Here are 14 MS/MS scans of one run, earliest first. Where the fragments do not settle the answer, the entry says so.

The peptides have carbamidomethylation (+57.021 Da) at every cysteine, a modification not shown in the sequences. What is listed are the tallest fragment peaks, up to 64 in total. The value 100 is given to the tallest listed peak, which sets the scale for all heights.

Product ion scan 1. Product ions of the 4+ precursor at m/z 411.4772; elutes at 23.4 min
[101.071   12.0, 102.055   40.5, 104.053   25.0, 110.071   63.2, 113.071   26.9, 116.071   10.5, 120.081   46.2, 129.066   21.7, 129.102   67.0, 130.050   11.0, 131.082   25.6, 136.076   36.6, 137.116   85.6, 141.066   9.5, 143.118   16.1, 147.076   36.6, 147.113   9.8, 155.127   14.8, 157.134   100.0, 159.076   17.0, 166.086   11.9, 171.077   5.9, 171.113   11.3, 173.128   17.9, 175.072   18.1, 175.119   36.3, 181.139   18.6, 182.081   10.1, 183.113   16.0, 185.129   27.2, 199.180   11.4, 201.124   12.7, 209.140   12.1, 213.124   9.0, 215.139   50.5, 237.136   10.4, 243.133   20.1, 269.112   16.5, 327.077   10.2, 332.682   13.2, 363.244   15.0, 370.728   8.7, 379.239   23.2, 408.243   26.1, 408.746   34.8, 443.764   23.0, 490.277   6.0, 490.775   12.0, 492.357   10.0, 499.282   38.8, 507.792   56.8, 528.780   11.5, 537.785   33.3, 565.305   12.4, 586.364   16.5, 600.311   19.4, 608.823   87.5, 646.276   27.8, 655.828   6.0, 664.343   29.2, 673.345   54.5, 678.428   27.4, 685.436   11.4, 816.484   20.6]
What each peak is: {"157.134": "a2", "608.823": "y10++", "507.792": "y8++", "673.345": "y11++", "102.055": "immonium E", "499.282": "y8-NH3++", "175.119": "y1", "664.343": "y11-H2O++", "185.129": "b2", "379.239": "y6++", "443.764": "y7++", "600.311": "y10-NH3++", "565.305": "y9++", "101.071": "immonium Q", "370.728": "y6-NH3++"}
ID: AIIESDQEQGRKLR
Conf.: very high
Precursor mass error: -0.1 ppm

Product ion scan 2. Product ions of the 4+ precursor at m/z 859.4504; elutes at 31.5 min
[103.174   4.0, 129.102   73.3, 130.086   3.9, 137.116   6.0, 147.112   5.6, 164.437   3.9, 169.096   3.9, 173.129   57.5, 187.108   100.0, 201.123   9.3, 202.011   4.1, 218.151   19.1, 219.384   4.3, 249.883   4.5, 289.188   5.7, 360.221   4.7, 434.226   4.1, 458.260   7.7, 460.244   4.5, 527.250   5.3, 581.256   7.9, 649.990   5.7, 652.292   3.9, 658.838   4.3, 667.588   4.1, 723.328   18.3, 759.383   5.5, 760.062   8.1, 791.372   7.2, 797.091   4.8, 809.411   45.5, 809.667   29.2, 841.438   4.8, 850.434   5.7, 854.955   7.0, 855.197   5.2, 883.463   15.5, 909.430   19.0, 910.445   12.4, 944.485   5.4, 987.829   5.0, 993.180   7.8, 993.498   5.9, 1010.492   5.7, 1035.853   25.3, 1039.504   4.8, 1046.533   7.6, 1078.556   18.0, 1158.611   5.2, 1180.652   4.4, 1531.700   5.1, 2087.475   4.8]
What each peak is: {"129.102": "y1-H2O", "173.129": "a2", "1035.853": "y26+++", "218.151": "y2", "1078.556": "y27+++", "201.123": "b2", "458.260": "b4", "854.955": "p-NH3++++", "1010.492": "b17++", "289.188": "y3", "147.112": "y1", "759.383": "b19+++", "1158.611": "y10", "987.829": "b24+++", "797.091": "b20+++", "841.438": "y8-H2O", "360.221": "y4", "130.086": "y1-NH3"}
ID: TVKEEAEKPEREAKEQHQKLWEEQLAAAK isolated at M+1
Conf.: high

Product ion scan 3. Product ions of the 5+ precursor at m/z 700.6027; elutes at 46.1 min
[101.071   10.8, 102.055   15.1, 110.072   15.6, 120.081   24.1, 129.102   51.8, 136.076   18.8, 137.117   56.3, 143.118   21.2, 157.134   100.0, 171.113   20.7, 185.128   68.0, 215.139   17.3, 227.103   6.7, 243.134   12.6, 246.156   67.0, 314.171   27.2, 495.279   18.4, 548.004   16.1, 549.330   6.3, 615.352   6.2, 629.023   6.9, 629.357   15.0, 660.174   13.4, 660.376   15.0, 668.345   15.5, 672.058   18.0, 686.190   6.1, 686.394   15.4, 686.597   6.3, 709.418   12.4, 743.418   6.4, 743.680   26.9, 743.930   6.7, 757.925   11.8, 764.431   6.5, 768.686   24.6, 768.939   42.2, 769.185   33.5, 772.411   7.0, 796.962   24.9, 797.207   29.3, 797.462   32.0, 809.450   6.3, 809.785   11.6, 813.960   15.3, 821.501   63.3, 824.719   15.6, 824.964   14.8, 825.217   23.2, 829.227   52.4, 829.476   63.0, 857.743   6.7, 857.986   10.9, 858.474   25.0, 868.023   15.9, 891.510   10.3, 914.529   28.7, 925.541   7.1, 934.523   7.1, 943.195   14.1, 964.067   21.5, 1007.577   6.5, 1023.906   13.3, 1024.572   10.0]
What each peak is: {"157.134": "a2", "185.128": "b2", "246.156": "y2", "314.171": "b3", "858.474": "y22+++", "120.081": "immonium F", "495.279": "y8++", "686.394": "y30^5 isotope", "102.055": "immonium E", "629.357": "y16+++ isotope", "709.418": "y18+++", "757.925": "y13++", "809.785": "y21+++ isotope", "891.510": "y23+++", "1024.572": "y27+++", "934.523": "y16-NH3++", "629.023": "y16+++", "743.418": "b14++", "686.597": "y30^5 2nd isotope", "809.450": "y21+++", "686.190": "y30^5"}
ID: ALELTGLKVFGNEIKLEKPKGKDSKKERDAR isolated at M+1
Conf.: high

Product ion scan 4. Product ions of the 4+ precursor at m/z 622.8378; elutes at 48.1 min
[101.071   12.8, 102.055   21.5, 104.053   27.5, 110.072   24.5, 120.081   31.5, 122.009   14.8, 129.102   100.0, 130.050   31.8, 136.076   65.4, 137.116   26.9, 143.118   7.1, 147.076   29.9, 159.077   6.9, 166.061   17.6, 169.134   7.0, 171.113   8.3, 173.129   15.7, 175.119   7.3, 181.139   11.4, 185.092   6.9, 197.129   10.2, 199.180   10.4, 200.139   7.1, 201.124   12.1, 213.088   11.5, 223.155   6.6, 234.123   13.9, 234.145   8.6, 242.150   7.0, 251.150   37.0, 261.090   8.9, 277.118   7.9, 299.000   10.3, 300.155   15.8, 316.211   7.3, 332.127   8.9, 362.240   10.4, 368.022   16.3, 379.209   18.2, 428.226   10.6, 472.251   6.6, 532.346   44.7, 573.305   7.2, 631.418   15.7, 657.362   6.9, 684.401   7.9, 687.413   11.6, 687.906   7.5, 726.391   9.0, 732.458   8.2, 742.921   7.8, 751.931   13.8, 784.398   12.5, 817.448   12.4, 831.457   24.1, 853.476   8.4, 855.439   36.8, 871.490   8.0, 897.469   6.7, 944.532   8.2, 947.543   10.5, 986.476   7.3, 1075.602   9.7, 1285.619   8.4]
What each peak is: {"129.102": "y1-H2O", "136.076": "immonium Y", "532.346": "y5", "251.150": "b2", "855.439": "b7", "104.053": "immonium M", "110.072": "immonium H", "102.055": "immonium E", "379.209": "b3", "300.155": "internal EAV", "631.418": "y6", "173.129": "internal TV-CO", "751.931": "y15++", "101.071": "immonium Q", "784.398": "b6", "817.448": "y16++", "201.124": "internal TV", "687.413": "y14++", "428.226": "b7++", "947.543": "y10", "362.240": "y3", "1075.602": "y11", "261.090": "internal ME", "332.127": "internal AME", "234.145": "y2", "1285.619": "b11", "171.113": "internal AV", "732.458": "y7", "742.921": "y15-H2O++", "316.211": "y6++", "986.476": "b8", "143.118": "internal AV-CO", "242.150": "internal QI", "159.077": "internal SA", "223.155": "a2"}
ID: IHQIEYAMEAVKQGSATVGLKSK
Conf.: very high
Precursor mass error: +2.6 ppm

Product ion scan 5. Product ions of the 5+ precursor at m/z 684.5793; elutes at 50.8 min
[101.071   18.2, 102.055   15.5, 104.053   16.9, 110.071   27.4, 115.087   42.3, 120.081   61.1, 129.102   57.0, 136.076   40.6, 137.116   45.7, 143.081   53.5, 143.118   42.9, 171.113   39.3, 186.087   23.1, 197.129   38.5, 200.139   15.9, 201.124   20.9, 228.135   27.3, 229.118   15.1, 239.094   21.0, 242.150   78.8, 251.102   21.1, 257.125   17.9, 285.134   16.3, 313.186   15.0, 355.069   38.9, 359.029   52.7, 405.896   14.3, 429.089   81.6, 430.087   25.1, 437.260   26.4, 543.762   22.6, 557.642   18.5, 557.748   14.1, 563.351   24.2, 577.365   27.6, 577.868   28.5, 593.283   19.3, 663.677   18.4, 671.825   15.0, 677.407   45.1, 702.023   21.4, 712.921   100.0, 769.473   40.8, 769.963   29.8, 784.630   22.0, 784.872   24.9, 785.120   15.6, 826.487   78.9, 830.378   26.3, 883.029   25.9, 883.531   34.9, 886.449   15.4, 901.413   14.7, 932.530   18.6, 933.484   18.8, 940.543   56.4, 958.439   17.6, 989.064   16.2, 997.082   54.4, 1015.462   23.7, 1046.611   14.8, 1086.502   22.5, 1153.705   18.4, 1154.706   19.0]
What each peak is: {"712.921": "y14++", "826.487": "y16++", "242.150": "b3", "129.102": "y1-H2O", "940.543": "y18++", "997.082": "y19++", "143.081": "b2", "677.407": "y13++", "115.087": "a2", "769.473": "y15++", "883.531": "y17++ isotope", "577.868": "y11++ isotope", "577.365": "y11++", "228.135": "internal VAG", "883.029": "y17++", "1154.706": "y11 isotope", "1153.705": "y11", "101.071": "immonium Q", "257.125": "internal AGQ", "958.439": "b10", "104.053": "immonium M", "102.055": "immonium E", "313.186": "b4", "1046.611": "y20++"}
ID: AAVAGEDGRMIAGQVLDINLAAEPKVNRGKAGVK
Conf.: high
Precursor mass error: +2.5 ppm

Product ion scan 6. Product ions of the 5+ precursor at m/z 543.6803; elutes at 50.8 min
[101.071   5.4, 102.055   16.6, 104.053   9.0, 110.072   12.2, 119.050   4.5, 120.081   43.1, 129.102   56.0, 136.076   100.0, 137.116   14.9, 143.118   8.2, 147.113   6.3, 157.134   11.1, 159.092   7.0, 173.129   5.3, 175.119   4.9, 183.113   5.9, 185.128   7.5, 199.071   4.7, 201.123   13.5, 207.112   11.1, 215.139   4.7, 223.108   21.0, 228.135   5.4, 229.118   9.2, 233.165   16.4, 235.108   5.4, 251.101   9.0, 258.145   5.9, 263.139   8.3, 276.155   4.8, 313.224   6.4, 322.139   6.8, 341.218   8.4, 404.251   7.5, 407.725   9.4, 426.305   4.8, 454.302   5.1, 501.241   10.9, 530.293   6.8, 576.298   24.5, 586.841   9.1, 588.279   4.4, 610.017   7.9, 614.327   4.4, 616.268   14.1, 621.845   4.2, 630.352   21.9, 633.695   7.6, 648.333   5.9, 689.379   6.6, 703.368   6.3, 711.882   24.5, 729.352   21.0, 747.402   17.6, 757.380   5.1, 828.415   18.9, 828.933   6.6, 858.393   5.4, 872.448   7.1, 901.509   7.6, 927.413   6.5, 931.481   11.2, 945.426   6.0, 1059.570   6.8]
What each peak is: {"136.076": "immonium Y", "129.102": "y1-H2O", "711.882": "y12++", "576.298": "y5", "630.352": "y11++", "729.352": "b6", "223.108": "internal SY-CO", "747.402": "y13++", "102.055": "immonium E", "201.123": "a2", "931.481": "y8", "207.112": "internal YA-CO", "501.241": "internal TRNE", "229.118": "b2", "586.841": "y10++", "251.101": "internal SY", "404.251": "y3", "872.448": "y15++", "322.139": "internal SYA", "530.293": "y9++", "1059.570": "y9", "828.933": "y14++", "689.379": "y6", "703.368": "y12-NH3++", "147.113": "y1", "258.145": "y2-H2O", "235.108": "internal YA", "101.071": "immonium Q", "276.155": "y2"}
ID: IDTRNELESYAYSLKNQIGDKEK
Conf.: very high
Precursor mass error: +3.4 ppm

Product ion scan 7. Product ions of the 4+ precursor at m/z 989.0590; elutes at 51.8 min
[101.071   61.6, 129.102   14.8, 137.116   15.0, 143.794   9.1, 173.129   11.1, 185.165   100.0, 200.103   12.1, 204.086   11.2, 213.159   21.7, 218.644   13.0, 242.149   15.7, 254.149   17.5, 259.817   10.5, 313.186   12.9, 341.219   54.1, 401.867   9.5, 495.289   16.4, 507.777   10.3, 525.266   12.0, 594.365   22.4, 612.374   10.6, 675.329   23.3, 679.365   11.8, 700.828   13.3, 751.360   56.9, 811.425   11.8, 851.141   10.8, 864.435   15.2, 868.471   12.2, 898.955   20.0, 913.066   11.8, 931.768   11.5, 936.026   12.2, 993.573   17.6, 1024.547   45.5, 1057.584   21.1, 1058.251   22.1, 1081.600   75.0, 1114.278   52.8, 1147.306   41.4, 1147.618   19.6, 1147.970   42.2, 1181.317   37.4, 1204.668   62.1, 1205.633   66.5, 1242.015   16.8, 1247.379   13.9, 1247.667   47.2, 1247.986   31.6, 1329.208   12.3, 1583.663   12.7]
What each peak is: {"185.165": "a2", "1204.668": "y37+++", "101.071": "immonium Q", "751.360": "y7", "341.219": "b3", "1114.278": "y34+++", "1024.547": "y31+++", "1147.306": "y35+++", "594.365": "b6-H2O", "213.159": "b2", "1057.584": "y20++", "993.573": "y19++", "495.289": "b5-H2O", "242.149": "internal LQ", "864.435": "y8", "129.102": "y1-H2O", "1247.379": "y38+++", "313.186": "internal LQA", "936.026": "y18-H2O++", "200.103": "internal QA", "525.266": "y5", "612.374": "b6"}
ID: VLQATVVAVGSGSKGKGGEIQPVSVKVGDKVLLPEYGGTK isolated at M+1
Conf.: high

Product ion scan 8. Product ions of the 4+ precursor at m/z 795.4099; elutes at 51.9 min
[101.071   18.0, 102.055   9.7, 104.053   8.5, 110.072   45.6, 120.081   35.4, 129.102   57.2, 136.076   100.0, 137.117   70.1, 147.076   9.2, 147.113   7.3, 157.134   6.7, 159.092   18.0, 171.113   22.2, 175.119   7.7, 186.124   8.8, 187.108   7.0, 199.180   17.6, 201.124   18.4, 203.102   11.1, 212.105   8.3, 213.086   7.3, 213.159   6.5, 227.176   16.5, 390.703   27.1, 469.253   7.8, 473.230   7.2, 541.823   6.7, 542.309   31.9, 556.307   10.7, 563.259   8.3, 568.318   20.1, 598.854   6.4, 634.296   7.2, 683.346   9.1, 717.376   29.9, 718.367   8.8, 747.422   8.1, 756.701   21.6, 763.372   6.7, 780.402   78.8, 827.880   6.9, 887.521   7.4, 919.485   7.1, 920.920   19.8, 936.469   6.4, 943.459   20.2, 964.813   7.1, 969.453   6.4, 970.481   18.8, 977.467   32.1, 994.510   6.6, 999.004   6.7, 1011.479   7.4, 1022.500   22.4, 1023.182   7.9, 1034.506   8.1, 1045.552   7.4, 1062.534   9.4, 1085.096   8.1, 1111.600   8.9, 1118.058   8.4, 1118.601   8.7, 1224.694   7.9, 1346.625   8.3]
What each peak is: {"136.076": "immonium Y", "780.402": "y7", "129.102": "y1-H2O", "110.072": "immonium H", "977.467": "y17++", "390.703": "y7++", "171.113": "b2", "943.459": "y8", "568.318": "y5", "920.920": "y16++", "201.124": "y2-NH3", "159.092": "immonium W", "101.071": "immonium Q", "199.180": "internal II-CO", "227.176": "internal II", "556.307": "b6", "683.346": "y6", "1111.600": "b11", "1346.625": "y12", "563.259": "internal PDVNH", "1224.694": "b12", "469.253": "y4", "147.113": "y1", "213.086": "internal PD", "634.296": "internal PDVNHA", "827.880": "y15++", "763.372": "y7-NH3", "994.510": "b19-H2O++", "213.159": "internal VI", "936.469": "y25+++"}
ID: LGVTANDVKNVIIWGNHSSTQYPDVNHAK isolated at M+1
Conf.: high

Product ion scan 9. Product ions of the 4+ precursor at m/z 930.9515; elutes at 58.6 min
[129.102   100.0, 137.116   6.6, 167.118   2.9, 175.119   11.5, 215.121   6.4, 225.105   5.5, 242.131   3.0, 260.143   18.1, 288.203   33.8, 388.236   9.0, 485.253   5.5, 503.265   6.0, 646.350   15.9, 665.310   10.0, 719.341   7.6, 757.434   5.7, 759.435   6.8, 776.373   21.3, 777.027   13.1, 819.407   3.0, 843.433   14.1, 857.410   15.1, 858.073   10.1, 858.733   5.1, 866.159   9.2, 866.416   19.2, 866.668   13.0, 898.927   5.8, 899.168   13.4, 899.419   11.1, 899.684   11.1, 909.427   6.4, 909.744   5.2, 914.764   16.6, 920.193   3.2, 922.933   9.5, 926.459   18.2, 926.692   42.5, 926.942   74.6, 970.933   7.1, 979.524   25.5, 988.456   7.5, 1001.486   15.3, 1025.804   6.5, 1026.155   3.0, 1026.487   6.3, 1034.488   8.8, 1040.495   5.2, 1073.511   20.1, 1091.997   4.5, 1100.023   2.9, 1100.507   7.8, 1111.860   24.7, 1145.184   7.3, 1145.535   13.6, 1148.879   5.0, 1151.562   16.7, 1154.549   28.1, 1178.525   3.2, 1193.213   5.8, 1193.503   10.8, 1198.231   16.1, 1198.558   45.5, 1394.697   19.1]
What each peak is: {"926.942": "p-NH3++++ isotope", "1198.558": "y31+++ isotope", "926.692": "p-NH3++++", "288.203": "y2", "1154.549": "y30+++", "979.524": "y9", "1111.860": "y29+++", "776.373": "b19+++", "1073.511": "y28+++", "1394.697": "y13", "926.459": "p-H2O++++", "260.143": "b2", "1151.562": "y11", "914.764": "b23+++", "1198.231": "y31+++", "646.350": "y6", "1001.486": "y26+++", "857.410": "b21+++", "843.433": "y22+++", "175.119": "y1", "1193.503": "b10", "388.236": "b3", "719.341": "b6", "1145.184": "b30+++", "759.435": "y7", "1025.804": "b26+++", "503.265": "b4", "898.927": "y31++++", "485.253": "b4-H2O", "242.131": "b2-H2O"}
ID: KMKDTDSEEEIREAFRVFDKDGN[Deamidated]GYISAAELR
Conf.: high
Precursor mass error: +0.9 ppm

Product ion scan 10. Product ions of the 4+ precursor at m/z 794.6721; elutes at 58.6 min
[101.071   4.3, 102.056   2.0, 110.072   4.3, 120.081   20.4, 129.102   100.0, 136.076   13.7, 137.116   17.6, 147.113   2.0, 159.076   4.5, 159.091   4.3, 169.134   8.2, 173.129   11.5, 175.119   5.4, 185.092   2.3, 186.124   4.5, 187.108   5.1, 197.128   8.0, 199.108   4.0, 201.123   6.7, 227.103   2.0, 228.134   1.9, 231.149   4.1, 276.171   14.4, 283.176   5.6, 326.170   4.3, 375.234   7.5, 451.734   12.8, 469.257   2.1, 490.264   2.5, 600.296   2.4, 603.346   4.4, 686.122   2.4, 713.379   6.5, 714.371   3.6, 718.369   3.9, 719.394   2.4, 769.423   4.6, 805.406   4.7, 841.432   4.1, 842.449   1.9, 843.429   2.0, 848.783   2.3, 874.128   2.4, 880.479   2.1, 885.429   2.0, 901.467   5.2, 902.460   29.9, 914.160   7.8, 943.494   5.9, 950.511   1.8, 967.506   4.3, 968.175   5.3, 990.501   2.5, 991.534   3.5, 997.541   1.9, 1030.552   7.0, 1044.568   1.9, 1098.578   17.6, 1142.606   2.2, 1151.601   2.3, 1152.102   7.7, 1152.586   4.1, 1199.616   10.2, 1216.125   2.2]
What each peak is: {"902.460": "y8", "120.081": "immonium F", "1098.578": "y10", "276.171": "b2", "136.076": "immonium Y", "451.734": "y8++", "1199.616": "y11", "375.234": "y3", "713.379": "internal PGKWMI", "283.176": "internal KPG", "175.119": "y1", "805.406": "y7", "769.423": "y14-H2O++", "603.346": "y5", "159.091": "immonium W", "101.071": "immonium Q", "967.506": "y25+++", "718.369": "y6", "490.264": "y4", "600.296": "internal PGKWM", "1142.606": "y20-NH3++", "469.257": "internal PGKW", "885.429": "y8-NH3"}
ID: FKPGKWMIQYNNLN[Deamidated]LKTPVPSDIDISR
Conf.: very low
Alternative assignments: FKPGKWMIQYNN[Deamidated]LNLKTPVPSDIDISR (very low); FKPGKWMIQYN[Deamidated]NLNLKTPVPSDIDISR (very low)

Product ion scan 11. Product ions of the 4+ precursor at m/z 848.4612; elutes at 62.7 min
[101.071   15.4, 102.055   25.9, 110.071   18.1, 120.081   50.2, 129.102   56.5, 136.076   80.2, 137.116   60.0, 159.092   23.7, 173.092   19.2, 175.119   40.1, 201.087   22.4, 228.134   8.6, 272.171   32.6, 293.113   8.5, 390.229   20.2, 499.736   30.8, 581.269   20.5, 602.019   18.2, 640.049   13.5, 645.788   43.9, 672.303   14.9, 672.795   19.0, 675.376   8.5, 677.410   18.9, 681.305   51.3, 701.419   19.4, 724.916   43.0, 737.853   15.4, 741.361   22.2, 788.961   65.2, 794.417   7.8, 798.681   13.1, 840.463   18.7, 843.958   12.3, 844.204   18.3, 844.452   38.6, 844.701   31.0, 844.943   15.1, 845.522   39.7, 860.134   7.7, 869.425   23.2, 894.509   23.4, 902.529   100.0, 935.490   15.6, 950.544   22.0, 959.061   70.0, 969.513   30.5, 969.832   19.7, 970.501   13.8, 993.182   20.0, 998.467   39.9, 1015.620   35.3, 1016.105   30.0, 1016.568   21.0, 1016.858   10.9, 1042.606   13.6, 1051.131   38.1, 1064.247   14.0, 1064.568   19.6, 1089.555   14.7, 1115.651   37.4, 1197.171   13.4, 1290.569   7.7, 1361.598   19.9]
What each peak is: {"902.529": "y15++", "136.076": "immonium Y", "959.061": "y16++", "788.961": "y13++", "681.305": "b12++", "645.788": "b11++", "724.916": "y12++", "175.119": "y1", "998.467": "b9", "844.452": "p-NH3++++ isotope", "1051.131": "y18++", "1115.651": "y19++", "1015.620": "y17++", "844.701": "p-NH3++++ 2nd isotope", "499.736": "b9++", "102.055": "immonium E", "869.425": "b8", "201.087": "b2", "741.361": "b7", "950.544": "y16-NH3++", "581.269": "b10++", "390.229": "y6++", "1361.598": "b12", "173.092": "a2", "672.795": "b12-NH3++", "677.410": "y17+++", "844.204": "p-NH3++++", "602.019": "y15+++", "737.853": "b13++", "101.071": "immonium Q", "672.303": "b12-H2O++", "1064.247": "y27+++", "1042.606": "y18-NH3++", "1197.171": "y20++", "843.958": "p-H2O++++", "228.134": "internal LN", "293.113": "internal EY", "675.376": "y11++", "1290.569": "b11"}
ID: AEGQRQAQEYEALLNIKVKLEAEIATYRR
Conf.: very high
Precursor mass error: +3.0 ppm

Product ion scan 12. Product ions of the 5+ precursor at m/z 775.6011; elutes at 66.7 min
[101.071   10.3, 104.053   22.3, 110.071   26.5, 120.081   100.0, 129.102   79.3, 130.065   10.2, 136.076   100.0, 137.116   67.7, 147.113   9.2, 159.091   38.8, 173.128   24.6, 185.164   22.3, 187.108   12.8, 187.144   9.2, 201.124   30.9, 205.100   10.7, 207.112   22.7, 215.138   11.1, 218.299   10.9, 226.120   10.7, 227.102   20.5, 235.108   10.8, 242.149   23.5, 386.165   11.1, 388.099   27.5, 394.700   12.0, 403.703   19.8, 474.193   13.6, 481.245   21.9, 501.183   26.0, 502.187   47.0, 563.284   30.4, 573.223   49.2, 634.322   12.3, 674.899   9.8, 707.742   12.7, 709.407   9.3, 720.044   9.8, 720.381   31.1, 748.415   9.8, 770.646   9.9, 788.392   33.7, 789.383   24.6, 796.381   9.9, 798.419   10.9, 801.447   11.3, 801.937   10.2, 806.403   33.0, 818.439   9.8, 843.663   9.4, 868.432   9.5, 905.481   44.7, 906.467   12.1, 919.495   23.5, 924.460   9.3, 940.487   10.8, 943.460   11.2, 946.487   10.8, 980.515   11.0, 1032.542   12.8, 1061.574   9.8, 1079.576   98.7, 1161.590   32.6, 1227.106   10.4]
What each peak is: {"136.076": "immonium Y", "1079.576": "y20++", "129.102": "y1-H2O", "905.481": "b8", "788.392": "b7-H2O", "806.403": "b7", "720.381": "y20+++ isotope", "563.284": "y5", "789.383": "b7-NH3", "919.495": "y9", "242.149": "internal GIA", "104.053": "immonium M", "227.102": "b2-NH3", "403.703": "b7++", "634.322": "y6", "394.700": "b7-H2O++", "226.120": "b2-H2O", "101.071": "immonium Q", "720.044": "y20+++", "818.439": "y8", "147.113": "y1"}
ID: KDLYANTVLSGGTTMYPGIADRMQKEITALAPSTMK isolated at M+1
Conf.: low

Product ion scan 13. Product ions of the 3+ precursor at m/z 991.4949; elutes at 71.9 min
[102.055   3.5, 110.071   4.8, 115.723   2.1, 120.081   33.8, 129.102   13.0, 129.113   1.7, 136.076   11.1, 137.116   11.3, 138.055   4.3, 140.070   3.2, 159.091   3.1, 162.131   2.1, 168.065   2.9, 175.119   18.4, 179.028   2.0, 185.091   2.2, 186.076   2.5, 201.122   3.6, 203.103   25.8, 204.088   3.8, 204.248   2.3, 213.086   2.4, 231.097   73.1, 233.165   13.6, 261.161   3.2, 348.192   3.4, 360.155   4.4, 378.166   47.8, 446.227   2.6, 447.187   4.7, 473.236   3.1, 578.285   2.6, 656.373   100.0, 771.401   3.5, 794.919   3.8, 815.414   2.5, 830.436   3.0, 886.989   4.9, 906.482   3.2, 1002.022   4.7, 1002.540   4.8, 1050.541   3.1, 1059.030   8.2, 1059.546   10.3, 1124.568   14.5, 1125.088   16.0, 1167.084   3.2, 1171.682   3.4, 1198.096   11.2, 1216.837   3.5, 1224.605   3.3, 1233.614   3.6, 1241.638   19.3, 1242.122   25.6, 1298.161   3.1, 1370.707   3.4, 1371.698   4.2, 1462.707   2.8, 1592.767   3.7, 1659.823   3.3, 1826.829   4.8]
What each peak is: {"656.373": "y6", "231.097": "b2", "378.166": "b3", "120.081": "immonium F", "203.103": "a2", "1241.638": "y22++", "175.119": "y1", "1124.568": "y20++", "233.165": "internal FL-CO", "1198.096": "y21++", "886.989": "y16++", "1002.022": "y18++", "360.155": "b3-H2O", "1371.698": "y24++", "794.919": "y14++", "201.122": "internal LS", "771.401": "y7", "102.055": "immonium E", "348.192": "internal FLS", "261.161": "internal FL", "1298.161": "y23++", "1050.541": "y19-NH3++", "473.236": "b4-H2O", "830.436": "y15++", "578.285": "b5", "213.086": "b2-H2O", "129.113": "immonium R"}
ID: TEFLSFMNTELAAFTKNQKDPGVLDR
Conf.: high
Precursor mass error: -4.1 ppm

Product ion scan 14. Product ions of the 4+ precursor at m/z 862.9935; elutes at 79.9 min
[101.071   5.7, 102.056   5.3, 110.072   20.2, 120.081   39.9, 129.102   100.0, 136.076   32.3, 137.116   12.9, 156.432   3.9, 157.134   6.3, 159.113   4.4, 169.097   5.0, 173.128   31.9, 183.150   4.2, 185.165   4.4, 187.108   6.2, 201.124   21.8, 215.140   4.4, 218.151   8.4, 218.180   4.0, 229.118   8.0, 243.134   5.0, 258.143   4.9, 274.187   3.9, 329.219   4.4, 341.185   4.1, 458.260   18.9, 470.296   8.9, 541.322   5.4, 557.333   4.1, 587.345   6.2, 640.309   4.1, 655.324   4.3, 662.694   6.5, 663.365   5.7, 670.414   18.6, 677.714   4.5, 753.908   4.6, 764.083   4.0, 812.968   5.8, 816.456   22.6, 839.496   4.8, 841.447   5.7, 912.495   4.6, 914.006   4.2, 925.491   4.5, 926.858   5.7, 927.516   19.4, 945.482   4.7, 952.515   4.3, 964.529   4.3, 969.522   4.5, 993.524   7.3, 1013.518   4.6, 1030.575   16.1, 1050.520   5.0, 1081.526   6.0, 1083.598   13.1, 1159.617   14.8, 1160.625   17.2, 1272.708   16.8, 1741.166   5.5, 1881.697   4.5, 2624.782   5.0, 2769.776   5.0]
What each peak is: {"129.102": "y1-H2O", "173.128": "a2", "816.456": "y7", "201.124": "b2", "458.260": "b4", "670.414": "b6", "1160.625": "y10 isotope", "1272.708": "y11", "1030.575": "y9", "1159.617": "y10", "470.296": "internal KEVL", "218.151": "y2", "587.345": "y5", "812.968": "y14-NH3++", "926.858": "y24+++", "101.071": "immonium Q", "102.056": "immonium E", "329.219": "b3", "964.529": "y25+++", "557.333": "b5"}
ID: TVKEVLPALENNKEQIQKIIETLTQQLQAK isolated at M+1
Conf.: high

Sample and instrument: organism=Homo sapiens. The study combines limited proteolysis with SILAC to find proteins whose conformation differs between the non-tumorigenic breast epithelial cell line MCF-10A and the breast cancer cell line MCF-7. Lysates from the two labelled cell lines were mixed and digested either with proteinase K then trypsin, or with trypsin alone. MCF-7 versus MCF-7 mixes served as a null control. Digest: trypsin. Ions fragmented via HCD.